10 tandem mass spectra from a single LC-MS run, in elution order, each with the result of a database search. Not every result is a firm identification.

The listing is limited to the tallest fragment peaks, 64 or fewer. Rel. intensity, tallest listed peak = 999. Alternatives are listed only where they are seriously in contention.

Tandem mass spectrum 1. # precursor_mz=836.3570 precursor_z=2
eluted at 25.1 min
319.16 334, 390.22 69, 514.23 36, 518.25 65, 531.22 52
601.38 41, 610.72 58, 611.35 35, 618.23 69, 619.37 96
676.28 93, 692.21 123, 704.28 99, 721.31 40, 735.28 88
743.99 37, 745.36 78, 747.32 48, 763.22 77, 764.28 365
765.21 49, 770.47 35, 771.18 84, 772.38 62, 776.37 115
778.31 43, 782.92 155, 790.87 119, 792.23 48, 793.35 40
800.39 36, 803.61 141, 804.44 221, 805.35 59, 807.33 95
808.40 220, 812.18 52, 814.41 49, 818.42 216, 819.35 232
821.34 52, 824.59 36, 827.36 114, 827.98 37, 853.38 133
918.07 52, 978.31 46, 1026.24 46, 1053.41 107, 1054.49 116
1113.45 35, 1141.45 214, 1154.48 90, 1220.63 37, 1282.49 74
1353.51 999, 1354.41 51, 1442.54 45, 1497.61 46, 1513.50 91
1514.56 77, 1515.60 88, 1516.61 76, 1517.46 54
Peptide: [TMT6plex]-C[Carbamidomethyl]QTGC[Carbamidomethyl]W[Dioxidation]SPDGSR
Confidence: high, 90%
Explained intensity: 51%
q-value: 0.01
Residues whose order the peaks leave open: C5-W6, P8-D9, G10-S11
Fragment matches:
319.16 334 <y3>, 390.22 69 <b1>, 514.23 36 <y5-NH3>, 518.25 65 <b2>, 531.22 52 <y5>
601.38 41 <none>, 610.72 58 <none>, 611.35 35 <none>, 618.23 69 <y6>, 619.37 96 <b3>
676.28 93 <b4>, 692.21 123 <none>, 704.28 99 <none>, 721.31 40 <none>, 735.28 88 <none>
743.99 37 <none>, 745.36 78 <none>, 747.32 48 <none>, 763.22 77 <none>, 764.28 365 <none>
765.21 49 <none>, 770.47 35 <none>, 771.18 84 <none>, 772.38 62 <none>, 776.37 115 <none>
778.31 43 <none>, 782.92 155 <none>, 790.87 119 <none>, 792.23 48 <none>, 793.35 40 <none>
800.39 36 <none>, 803.61 141 <none>, 804.44 221 <none>, 805.35 59 <none>, 807.33 95 <none>
808.40 220 <a5>, 812.18 52 <none>, 814.41 49 <none>, 818.42 216 <b5-H2O or y7-H2O>, 819.35 232 <b5-NH3 or y7-NH3>
821.34 52 <none>, 824.59 36 <none>, 827.36 114 <precursor-H2O^2>, 827.98 37 <none>, 853.38 133 <none>
918.07 52 <none>, 978.31 46 <y8-H2O>, 1026.24 46 <none>, 1053.41 107 <y9>, 1054.49 116 <b6>
1113.45 35 <a7>, 1141.45 214 <b7>, 1154.48 90 <y10>, 1220.63 37 <b8-H2O>, 1282.49 74 <y11>
1353.51 999 <b9>, 1354.41 51 <b9 isotope>, 1442.54 45 <none>, 1497.61 46 <b11>, 1513.50 91 <none>
1514.56 77 <none>, 1515.60 88 <none>, 1516.61 76 <none>, 1517.46 54 <none>

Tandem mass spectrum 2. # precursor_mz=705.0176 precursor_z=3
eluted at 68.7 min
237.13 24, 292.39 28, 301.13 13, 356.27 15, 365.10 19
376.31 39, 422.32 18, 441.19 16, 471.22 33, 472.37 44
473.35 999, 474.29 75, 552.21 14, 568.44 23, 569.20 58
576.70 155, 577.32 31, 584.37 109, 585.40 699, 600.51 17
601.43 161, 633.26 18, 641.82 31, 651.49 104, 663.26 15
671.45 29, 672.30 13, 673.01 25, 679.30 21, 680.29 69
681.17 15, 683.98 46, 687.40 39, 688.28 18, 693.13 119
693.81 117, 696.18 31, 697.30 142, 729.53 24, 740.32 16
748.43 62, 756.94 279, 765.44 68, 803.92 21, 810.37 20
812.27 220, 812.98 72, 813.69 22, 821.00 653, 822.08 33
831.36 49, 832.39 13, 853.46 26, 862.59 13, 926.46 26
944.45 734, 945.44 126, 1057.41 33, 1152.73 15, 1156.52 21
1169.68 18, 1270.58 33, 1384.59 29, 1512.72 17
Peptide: C[Carbamidomethyl]PGGVLSC[Carbamidomethyl]IPDNNQQPK[TMT6plex]
Confidence: very high, 99%
Explained intensity: 73%
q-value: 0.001
Residues whose order the peaks leave open: C1-V5, P10-D11
Fragment matches:
237.13 24 <y2^2>, 292.39 28 <none>, 301.13 13 <none>, 356.27 15 <none>, 365.10 19 <none>
376.31 39 <y1>, 422.32 18 <none>, 441.19 16 <none>, 471.22 33 <b5>, 472.37 44 <none>
473.35 999 <y2>, 474.29 75 <y2 isotope>, 552.21 14 <none>, 568.44 23 <none>, 569.20 58 <none>
576.70 155 <y8-H2O^2 or y8-NH3^2>, 577.32 31 <none>, 584.37 109 <b6 or y3-NH3>, 585.40 699 <y8^2>, 600.51 17 <none>
601.43 161 <y3>, 633.26 18 <none>, 641.82 31 <y9^2>, 651.49 104 <none>, 663.26 15 <none>
671.45 29 <b7>, 672.30 13 <b7 isotope>, 673.01 25 <none>, 679.30 21 <none>, 680.29 69 <none>
681.17 15 <none>, 683.98 46 <b13-H2O^2>, 687.40 39 <none>, 688.28 18 <none>, 693.13 119 <b13^2>
693.81 117 <none>, 696.18 31 <none>, 697.30 142 <none>, 729.53 24 <y4>, 740.32 16 <none>
748.43 62 <none>, 756.94 279 <none>, 765.44 68 <y11^2>, 803.92 21 <none>, 810.37 20 <none>
812.27 220 <none>, 812.98 72 <y12-H2O^2>, 813.69 22 <none>, 821.00 653 <b15^2>, 822.08 33 <none>
831.36 49 <b8>, 832.39 13 <b8 isotope>, 853.46 26 <none>, 862.59 13 <none>, 926.46 26 <b9-H2O>
944.45 734 <b9>, 945.44 126 <b9 isotope>, 1057.41 33 <none>, 1152.73 15 <none>, 1156.52 21 <b11>
1169.68 18 <y8>, 1270.58 33 <b12>, 1384.59 29 <b13>, 1512.72 17 <b14>

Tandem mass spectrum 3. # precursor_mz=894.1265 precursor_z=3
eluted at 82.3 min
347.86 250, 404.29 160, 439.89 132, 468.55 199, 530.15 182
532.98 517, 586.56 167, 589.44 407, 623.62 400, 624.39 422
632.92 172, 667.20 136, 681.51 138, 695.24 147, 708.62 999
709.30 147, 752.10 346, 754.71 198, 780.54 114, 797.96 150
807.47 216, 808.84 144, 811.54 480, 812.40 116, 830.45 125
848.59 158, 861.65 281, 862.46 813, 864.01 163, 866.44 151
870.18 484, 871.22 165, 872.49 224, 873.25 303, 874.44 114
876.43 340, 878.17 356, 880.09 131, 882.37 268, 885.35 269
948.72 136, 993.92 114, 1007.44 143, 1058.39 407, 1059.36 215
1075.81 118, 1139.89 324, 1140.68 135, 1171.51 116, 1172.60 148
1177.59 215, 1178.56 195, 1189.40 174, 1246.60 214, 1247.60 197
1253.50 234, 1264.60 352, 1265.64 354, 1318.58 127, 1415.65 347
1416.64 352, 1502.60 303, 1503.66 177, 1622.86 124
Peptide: [TMT6plex]-QQHALAGEISPFLC[Carbamidomethyl]SGSHQVQR isolated at M+1
Confidence: high, 90%
Explained intensity: 57%
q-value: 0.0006
Residues whose order the peaks leave open: Q1-A4, C14-S17
Fragment matches:
347.86 250 <b4^2>, 404.29 160 <b5^2>, 439.89 132 <b6^2>, 468.55 199 <none>, 530.15 182 <y4>
532.98 517 <b8^2>, 586.56 167 <none>, 589.44 407 <b9^2>, 623.62 400 <none>, 624.39 422 <none>
632.92 172 <b10^2>, 667.20 136 <y5>, 681.51 138 <b11^2>, 695.24 147 <none>, 708.62 999 <y12^2>
709.30 147 <none>, 752.10 346 <y13^2>, 754.71 198 <none>, 780.54 114 <none>, 797.96 150 <none>
807.47 216 <b5>, 808.84 144 <y14^2>, 811.54 480 <b13^2>, 812.40 116 <none>, 830.45 125 <none>
848.59 158 <none>, 861.65 281 <none>, 862.46 813 <none>, 864.01 163 <y15-H2O^2>, 866.44 151 <none>
870.18 484 <none>, 871.22 165 <none>, 872.49 224 <none>, 873.25 303 <y15^2>, 874.44 114 <none>
876.43 340 <none>, 878.17 356 <none>, 880.09 131 <none>, 882.37 268 <b14-H2O^2>, 885.35 269 <none>
948.72 136 <none>, 993.92 114 <y18^2>, 1007.44 143 <b17^2>, 1058.39 407 <y9>, 1059.36 215 <y9 isotope>
1075.81 118 <b18^2>, 1139.89 324 <b19^2>, 1140.68 135 <none>, 1171.51 116 <y10>, 1172.60 148 <none>
1177.59 215 <b9>, 1178.56 195 <b9 isotope>, 1189.40 174 <b20^2>, 1246.60 214 <b10-H2O>, 1247.60 197 <none>
1253.50 234 <b21^2>, 1264.60 352 <b10>, 1265.64 354 <none>, 1318.58 127 <y11>, 1415.65 347 <y12>
1416.64 352 <y12 isotope>, 1502.60 303 <y13>, 1503.66 177 <y13 isotope>, 1622.86 124 <none>

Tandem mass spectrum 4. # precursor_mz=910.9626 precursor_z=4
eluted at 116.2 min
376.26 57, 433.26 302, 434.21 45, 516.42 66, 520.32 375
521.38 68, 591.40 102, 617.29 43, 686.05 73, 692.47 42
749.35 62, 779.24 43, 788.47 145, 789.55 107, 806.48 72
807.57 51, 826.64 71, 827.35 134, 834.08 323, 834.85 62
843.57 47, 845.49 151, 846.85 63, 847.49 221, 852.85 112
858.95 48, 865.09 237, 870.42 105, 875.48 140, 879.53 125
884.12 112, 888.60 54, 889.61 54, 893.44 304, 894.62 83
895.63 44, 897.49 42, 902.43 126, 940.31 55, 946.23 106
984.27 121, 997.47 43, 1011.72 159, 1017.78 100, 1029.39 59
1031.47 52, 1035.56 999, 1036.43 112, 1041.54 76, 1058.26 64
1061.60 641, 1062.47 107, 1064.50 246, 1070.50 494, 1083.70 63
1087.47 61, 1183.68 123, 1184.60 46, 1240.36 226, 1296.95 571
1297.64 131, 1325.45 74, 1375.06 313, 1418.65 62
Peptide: [TMT6plex]-AGDSEQTLQNHQQPN[Deamidated]GGEPFLIGVSGGTASGK[TMT6plex]
Confidence: high, 90%
Explained intensity: 43%
Residues whose order the peaks leave open: A1-Q13, P14-E18, P19-F20
Fragment matches:
376.26 57 <y1>, 433.26 302 <y2>, 434.21 45 <y2 isotope>, 516.42 66 <none>, 520.32 375 <y3>
521.38 68 <y3 isotope>, 591.40 102 <y4>, 617.29 43 <none>, 686.05 73 <none>, 692.47 42 <y5>
749.35 62 <y6>, 779.24 43 <none>, 788.47 145 <y7-H2O>, 789.55 107 <none>, 806.48 72 <y7>
807.57 51 <none>, 826.64 71 <none>, 827.35 134 <none>, 834.08 323 <b13^2>, 834.85 62 <none>
843.57 47 <none>, 845.49 151 <none>, 846.85 63 <none>, 847.49 221 <none>, 852.85 112 <none>
858.95 48 <none>, 865.09 237 <none>, 870.42 105 <none>, 875.48 140 <y8-H2O>, 879.53 125 <none>
884.12 112 <none>, 888.60 54 <none>, 889.61 54 <none>, 893.44 304 <y8>, 894.62 83 <y8 isotope>
895.63 44 <none>, 897.49 42 <none>, 902.43 126 <none>, 940.31 55 <none>, 946.23 106 <none>
984.27 121 <none>, 997.47 43 <none>, 1011.72 159 <none>, 1017.78 100 <none>, 1029.39 59 <none>
1031.47 52 <none>, 1035.56 999 <none>, 1036.43 112 <none>, 1041.54 76 <none>, 1058.26 64 <none>
1061.60 641 <b18^2>, 1062.47 107 <none>, 1064.50 246 <none>, 1070.50 494 <none>, 1083.70 63 <none>
1087.47 61 <none>, 1183.68 123 <b20^2>, 1184.60 46 <none>, 1240.36 226 <b21^2>, 1296.95 571 <b22^2>
1297.64 131 <none>, 1325.45 74 <b23^2>, 1375.06 313 <b24^2>, 1418.65 62 <none>

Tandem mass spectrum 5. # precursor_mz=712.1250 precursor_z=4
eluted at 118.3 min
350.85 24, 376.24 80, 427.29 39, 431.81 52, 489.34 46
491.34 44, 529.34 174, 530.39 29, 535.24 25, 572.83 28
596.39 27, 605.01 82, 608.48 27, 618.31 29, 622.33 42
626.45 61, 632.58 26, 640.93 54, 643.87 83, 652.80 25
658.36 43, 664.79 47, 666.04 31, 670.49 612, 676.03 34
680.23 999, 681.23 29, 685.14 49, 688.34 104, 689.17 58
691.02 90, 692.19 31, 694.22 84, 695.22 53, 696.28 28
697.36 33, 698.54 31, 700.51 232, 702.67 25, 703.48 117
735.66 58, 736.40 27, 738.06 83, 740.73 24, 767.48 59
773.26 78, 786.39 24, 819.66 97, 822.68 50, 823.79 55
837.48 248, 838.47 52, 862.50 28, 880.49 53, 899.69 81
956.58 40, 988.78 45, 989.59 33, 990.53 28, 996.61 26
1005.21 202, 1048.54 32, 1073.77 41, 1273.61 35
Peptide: [TMT6plex]-ALDPPNPNC[Carbamidomethyl]YVC[Carbamidomethyl]ASK[TMT6plex]PEVTVR
Confidence: very high, 99%
Explained intensity: 61%
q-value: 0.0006
Specificity: one end was not made by the enzyme
Residues whose order the peaks leave open: A1-D3, P5-N6, C12-K15, P16-R21
Fragment matches:
350.85 24 <none>, 376.24 80 <none>, 427.29 39 <none>, 431.81 52 <none>, 489.34 46 <none>
491.34 44 <none>, 529.34 174 <b3>, 530.39 29 <b3 isotope>, 535.24 25 <none>, 572.83 28 <none>
596.39 27 <none>, 605.01 82 <b9^2>, 608.48 27 <none>, 618.31 29 <none>, 622.33 42 <none>
626.45 61 <b4>, 632.58 26 <none>, 640.93 54 <none>, 643.87 83 <none>, 652.80 25 <none>
658.36 43 <none>, 664.79 47 <none>, 666.04 31 <none>, 670.49 612 <y15^3>, 676.03 34 <none>
680.23 999 <y10-NH3^2>, 681.23 29 <none>, 685.14 49 <none>, 688.34 104 <y10^2>, 689.17 58 <none>
691.02 90 <none>, 692.19 31 <none>, 694.22 84 <none>, 695.22 53 <none>, 696.28 28 <none>
697.36 33 <none>, 698.54 31 <none>, 700.51 232 <y6>, 702.67 25 <none>, 703.48 117 <none>
735.66 58 <none>, 736.40 27 <none>, 738.06 83 <y11^2>, 740.73 24 <none>, 767.48 59 <none>
773.26 78 <none>, 786.39 24 <none>, 819.66 97 <y12^2>, 822.68 50 <none>, 823.79 55 <none>
837.48 248 <b6>, 838.47 52 <b6 isotope>, 862.50 28 <none>, 880.49 53 <none>, 899.69 81 <y13^2>
956.58 40 <y14^2>, 988.78 45 <none>, 989.59 33 <none>, 990.53 28 <none>, 996.61 26 <none>
1005.21 202 <y15^2>, 1048.54 32 <b8>, 1073.77 41 <b15^2>, 1273.61 35 <none>

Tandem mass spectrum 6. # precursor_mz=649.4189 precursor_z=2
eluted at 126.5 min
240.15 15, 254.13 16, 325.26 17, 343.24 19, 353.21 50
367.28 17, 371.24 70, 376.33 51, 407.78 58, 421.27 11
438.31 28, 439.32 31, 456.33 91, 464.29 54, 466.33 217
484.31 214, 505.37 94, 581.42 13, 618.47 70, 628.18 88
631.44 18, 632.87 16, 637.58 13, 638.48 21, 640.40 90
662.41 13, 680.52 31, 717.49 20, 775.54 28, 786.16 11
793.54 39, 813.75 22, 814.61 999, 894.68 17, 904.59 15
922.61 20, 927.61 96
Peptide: LGTVLPVIEK[TMT6plex]
Confidence: very high, 99%
Explained intensity: 86%
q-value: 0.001
Residues whose order the peaks leave open: L1-V4
Fragment matches:
240.15 15 <none>, 254.13 16 <none>, 325.26 17 <none>, 343.24 19 <none>, 353.21 50 <b4-H2O>
367.28 17 <none>, 371.24 70 <b4>, 376.33 51 <y1>, 407.78 58 <y5^2>, 421.27 11 <none>
438.31 28 <none>, 439.32 31 <none>, 456.33 91 <a5>, 464.29 54 <y6^2>, 466.33 217 <b5-H2O>
484.31 214 <b5>, 505.37 94 <y2>, 581.42 13 <b6>, 618.47 70 <y3>, 628.18 88 <none>
631.44 18 <none>, 632.87 16 <none>, 637.58 13 <none>, 638.48 21 <none>, 640.40 90 <precursor-H2O^2>
662.41 13 <none>, 680.52 31 <b7>, 717.49 20 <y4>, 775.54 28 <b8-H2O>, 786.16 11 <none>
793.54 39 <b8>, 813.75 22 <none>, 814.61 999 <y5>, 894.68 17 <none>, 904.59 15 <b9-H2O>
922.61 20 <b9>, 927.61 96 <y6>

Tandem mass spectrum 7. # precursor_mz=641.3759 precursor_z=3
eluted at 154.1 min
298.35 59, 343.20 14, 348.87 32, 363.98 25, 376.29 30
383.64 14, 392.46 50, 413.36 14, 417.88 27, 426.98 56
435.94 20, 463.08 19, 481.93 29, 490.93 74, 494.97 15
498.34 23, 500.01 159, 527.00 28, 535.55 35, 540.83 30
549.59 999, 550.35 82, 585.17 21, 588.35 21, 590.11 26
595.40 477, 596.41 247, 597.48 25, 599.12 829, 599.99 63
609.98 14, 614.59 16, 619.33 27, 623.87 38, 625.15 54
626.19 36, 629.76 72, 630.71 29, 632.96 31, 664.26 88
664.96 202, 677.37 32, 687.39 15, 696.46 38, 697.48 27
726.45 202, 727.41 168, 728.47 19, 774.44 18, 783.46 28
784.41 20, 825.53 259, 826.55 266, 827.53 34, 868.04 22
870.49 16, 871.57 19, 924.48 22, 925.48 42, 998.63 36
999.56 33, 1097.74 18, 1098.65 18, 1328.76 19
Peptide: [TMT6plex]-LGPQASSQVVMPPLVR[Methyl]
Confidence: high, 85%
Could also be: something unlisted - very low, 15%
Explained intensity: 65%
Residues whose order the peaks leave open: L1-A5, P13-R16
Fragment matches:
298.35 59 <y5^2>, 343.20 14 <none>, 348.87 32 <none>, 363.98 25 <none>, 376.29 30 <none>
383.64 14 <none>, 392.46 50 <none>, 413.36 14 <none>, 417.88 27 <none>, 426.98 56 <none>
435.94 20 <none>, 463.08 19 <none>, 481.93 29 <none>, 490.93 74 <b8-H2O^2>, 494.97 15 <none>
498.34 23 <y4>, 500.01 159 <b8^2>, 527.00 28 <y9^2>, 535.55 35 <none>, 540.83 30 <none>
549.59 999 <b9^2>, 550.35 82 <none>, 585.17 21 <none>, 588.35 21 <none>, 590.11 26 <none>
595.40 477 <y5>, 596.41 247 <y5 isotope>, 597.48 25 <none>, 599.12 829 <b10^2>, 599.99 63 <none>
609.98 14 <none>, 614.59 16 <none>, 619.33 27 <none>, 623.87 38 <none>, 625.15 54 <none>
626.19 36 <none>, 629.76 72 <none>, 630.71 29 <none>, 632.96 31 <none>, 664.26 88 <b11^2>
664.96 202 <none>, 677.37 32 <none>, 687.39 15 <none>, 696.46 38 <b5>, 697.48 27 <none>
726.45 202 <y6>, 727.41 168 <none>, 728.47 19 <none>, 774.44 18 <none>, 783.46 28 <b6>
784.41 20 <none>, 825.53 259 <y7>, 826.55 266 <none>, 827.53 34 <none>, 868.04 22 <none>
870.49 16 <b7>, 871.57 19 <none>, 924.48 22 <y8>, 925.48 42 <none>, 998.63 36 <b8>
999.56 33 <none>, 1097.74 18 <none>, 1098.65 18 <none>, 1328.76 19 <none>

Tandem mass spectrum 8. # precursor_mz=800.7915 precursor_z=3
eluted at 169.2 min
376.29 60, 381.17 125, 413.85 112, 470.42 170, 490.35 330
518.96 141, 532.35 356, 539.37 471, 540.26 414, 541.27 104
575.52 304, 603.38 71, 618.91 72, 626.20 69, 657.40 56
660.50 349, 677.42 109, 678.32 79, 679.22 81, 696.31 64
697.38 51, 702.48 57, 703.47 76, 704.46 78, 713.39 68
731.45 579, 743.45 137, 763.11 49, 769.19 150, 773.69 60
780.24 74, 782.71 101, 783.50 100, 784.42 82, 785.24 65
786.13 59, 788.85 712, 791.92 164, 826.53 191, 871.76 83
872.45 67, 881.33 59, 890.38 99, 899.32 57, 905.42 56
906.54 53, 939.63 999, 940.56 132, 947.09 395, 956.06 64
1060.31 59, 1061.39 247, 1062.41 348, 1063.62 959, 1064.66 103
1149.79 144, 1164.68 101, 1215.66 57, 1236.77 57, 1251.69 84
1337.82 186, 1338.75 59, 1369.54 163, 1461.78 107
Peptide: none found

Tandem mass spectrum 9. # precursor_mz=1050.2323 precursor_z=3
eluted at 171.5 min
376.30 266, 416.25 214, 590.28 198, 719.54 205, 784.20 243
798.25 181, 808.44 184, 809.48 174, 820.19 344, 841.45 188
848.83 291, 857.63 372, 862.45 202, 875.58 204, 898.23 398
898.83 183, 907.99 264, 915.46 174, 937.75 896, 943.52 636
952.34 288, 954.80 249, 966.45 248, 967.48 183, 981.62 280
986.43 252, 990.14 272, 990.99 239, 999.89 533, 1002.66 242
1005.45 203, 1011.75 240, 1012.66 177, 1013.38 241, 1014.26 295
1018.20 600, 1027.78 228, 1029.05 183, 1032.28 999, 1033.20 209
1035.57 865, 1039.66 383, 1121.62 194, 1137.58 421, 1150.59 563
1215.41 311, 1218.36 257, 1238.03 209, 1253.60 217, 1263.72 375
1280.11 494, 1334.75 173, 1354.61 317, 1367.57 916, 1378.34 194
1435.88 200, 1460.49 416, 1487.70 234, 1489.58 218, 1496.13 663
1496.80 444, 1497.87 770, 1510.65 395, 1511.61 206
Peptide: [TMT6plex]-NERPDGVLLTFGGQTALN[Deamidated]C[Carbamidomethyl]GVELTK[TMT6plex]
Confidence: high, 90%
Explained intensity: 32%
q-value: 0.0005
Residues whose order the peaks leave open: N1-D5, V7-Q14, G20-V21, L23-T24
Fragment matches:
376.30 266 <y1>, 416.25 214 <none>, 590.28 198 <y3>, 719.54 205 <y4>, 784.20 243 <none>
798.25 181 <none>, 808.44 184 <none>, 809.48 174 <none>, 820.19 344 <none>, 841.45 188 <b5>
848.83 291 <none>, 857.63 372 <b14^2>, 862.45 202 <none>, 875.58 204 <y6>, 898.23 398 <b6>
898.83 183 <none>, 907.99 264 <b15^2>, 915.46 174 <none>, 937.75 896 <none>, 943.52 636 <b16^2>
952.34 288 <none>, 954.80 249 <none>, 966.45 248 <none>, 967.48 183 <none>, 981.62 280 <none>
986.43 252 <none>, 990.14 272 <none>, 990.99 239 <none>, 999.89 533 <b17^2>, 1002.66 242 <none>
1005.45 203 <none>, 1011.75 240 <none>, 1012.66 177 <none>, 1013.38 241 <none>, 1014.26 295 <none>
1018.20 600 <none>, 1027.78 228 <none>, 1029.05 183 <none>, 1032.28 999 <none>, 1033.20 209 <none>
1035.57 865 <y7>, 1039.66 383 <none>, 1121.62 194 <none>, 1137.58 421 <b19^2>, 1150.59 563 <y8>
1215.41 311 <b21^2>, 1218.36 257 <none>, 1238.03 209 <none>, 1253.60 217 <none>, 1263.72 375 <y9>
1280.11 494 <b22^2>, 1334.75 173 <y10>, 1354.61 317 <none>, 1367.57 916 <none>, 1378.34 194 <b24-H2O^2>
1435.88 200 <y11>, 1460.49 416 <none>, 1487.70 234 <none>, 1489.58 218 <none>, 1496.13 663 <none>
1496.80 444 <none>, 1497.87 770 <none>, 1510.65 395 <none>, 1511.61 206 <none>

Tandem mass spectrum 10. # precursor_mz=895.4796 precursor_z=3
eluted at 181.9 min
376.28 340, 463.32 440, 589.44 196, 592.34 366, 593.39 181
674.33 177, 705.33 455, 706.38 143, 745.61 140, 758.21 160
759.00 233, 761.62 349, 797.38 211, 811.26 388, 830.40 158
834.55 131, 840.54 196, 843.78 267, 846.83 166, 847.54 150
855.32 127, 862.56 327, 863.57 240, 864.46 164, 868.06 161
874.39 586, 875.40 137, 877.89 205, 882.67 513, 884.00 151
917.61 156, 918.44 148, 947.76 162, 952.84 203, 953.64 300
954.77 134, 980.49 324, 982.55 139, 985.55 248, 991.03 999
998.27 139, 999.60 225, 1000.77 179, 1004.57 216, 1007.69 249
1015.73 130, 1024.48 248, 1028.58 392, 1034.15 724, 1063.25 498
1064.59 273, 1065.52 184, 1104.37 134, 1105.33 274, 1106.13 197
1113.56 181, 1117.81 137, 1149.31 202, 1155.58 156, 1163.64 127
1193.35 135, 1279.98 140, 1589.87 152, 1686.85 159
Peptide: [TMT6plex]-VTSVVFHPSQD[Dehydrated]LVFSASPDATIR
Confidence: very low, 35%
Could also be: something unlisted - moderate, 65%
Fragment matches:
376.28 340 <none>, 463.32 440 <none>, 589.44 196 <none>, 592.34 366 <b9^2>, 593.39 181 <none>
674.33 177 <none>, 705.33 455 <b11^2>, 706.38 143 <none>, 745.61 140 <none>, 758.21 160 <none>
759.00 233 <none>, 761.62 349 <b12^2>, 797.38 211 <none>, 811.26 388 <b13^2>, 830.40 158 <y8>
834.55 131 <a6 or y16-H2O^2>, 840.54 196 <none>, 843.78 267 <y16^2>, 846.83 166 <none>, 847.54 150 <none>
855.32 127 <none>, 862.56 327 <b6>, 863.57 240 <none>, 864.46 164 <none>, 868.06 161 <none>
874.39 586 <none>, 875.40 137 <none>, 877.89 205 <none>, 882.67 513 <none>, 884.00 151 <none>
917.61 156 <y9>, 918.44 148 <none>, 947.76 162 <none>, 952.84 203 <none>, 953.64 300 <none>
954.77 134 <none>, 980.49 324 <none>, 982.55 139 <none>, 985.55 248 <y18^2>, 991.03 999 <none>
998.27 139 <b17-H2O^2>, 999.60 225 <b7>, 1000.77 179 <b7 isotope>, 1004.57 216 <none>, 1007.69 249 <none>
1015.73 130 <none>, 1024.48 248 <none>, 1028.58 392 <none>, 1034.15 724 <none>, 1063.25 498 <none>
1064.59 273 <y10>, 1065.52 184 <y10 isotope>, 1104.37 134 <none>, 1105.33 274 <none>, 1106.13 197 <none>
1113.56 181 <b19^2>, 1117.81 137 <none>, 1149.31 202 <none>, 1155.58 156 <none>, 1163.64 127 <y11>
1193.35 135 <none>, 1279.98 140 <none>, 1589.87 152 <none>, 1686.85 159 <none>

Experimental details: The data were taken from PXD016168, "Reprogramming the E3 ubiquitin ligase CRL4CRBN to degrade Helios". The specimen is from Homo sapiens. Sample details: run type: fraction series; strain: Jurkat; material: cells; health: T-cell acute lymphoblastic leukemia cell line; time: 4 hours; tmt channels: vehicle (DMSO) x3, ALV1 1 µM, ALV2 1 µM; fraction: 7. Proteolysis was carried out with trypsin. Instrument used: Orbitrap Fusion Lumos. Fragmentation used: CID. Expect fragment mass errors of up to 0.5 m/z.